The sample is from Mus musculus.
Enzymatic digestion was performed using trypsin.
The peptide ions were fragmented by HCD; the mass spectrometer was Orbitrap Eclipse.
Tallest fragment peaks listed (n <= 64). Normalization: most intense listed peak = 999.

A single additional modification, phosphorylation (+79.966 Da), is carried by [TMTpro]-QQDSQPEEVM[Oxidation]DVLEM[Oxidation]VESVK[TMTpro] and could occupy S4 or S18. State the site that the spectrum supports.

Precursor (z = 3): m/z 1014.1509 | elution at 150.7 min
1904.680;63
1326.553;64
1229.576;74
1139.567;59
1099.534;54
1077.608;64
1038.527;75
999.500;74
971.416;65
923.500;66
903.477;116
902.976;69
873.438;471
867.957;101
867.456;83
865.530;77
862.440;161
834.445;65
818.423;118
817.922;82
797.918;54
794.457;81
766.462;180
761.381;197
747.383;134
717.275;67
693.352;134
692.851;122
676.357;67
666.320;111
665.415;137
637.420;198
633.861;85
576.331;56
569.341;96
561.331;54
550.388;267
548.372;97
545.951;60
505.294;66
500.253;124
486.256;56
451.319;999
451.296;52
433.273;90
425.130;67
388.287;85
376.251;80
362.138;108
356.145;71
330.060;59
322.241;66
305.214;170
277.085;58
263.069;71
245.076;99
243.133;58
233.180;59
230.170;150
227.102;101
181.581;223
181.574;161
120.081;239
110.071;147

The ions y3 at 637.420, y4 at 766.462 and y5 at 865.530 fit S4 and not S18. It sits on S4: [TMTpro]-QQDS[Phospho]QPEEVM[Oxidation]DVLEM[Oxidation]VESVK[TMTpro].

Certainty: very strong
Interpreted peaks:
* 451.319 = y1
* 550.388 = y2
* 637.420 = y3
* 766.462 = y4
* 865.530 = y5
* 433.273 = b1
* 561.331 = b2
* 676.357 = b3
* 971.416 = b5
* 1326.553 = b8
* 1077.608 = y7-CH4SO
* 873.438 = b5-H3PO4
* 356.145 = int. PEE
* 362.138 = int. VM[Oxidation]D
* 717.275 = int. PEEVM[Oxidation]D
* 305.214 = intact tag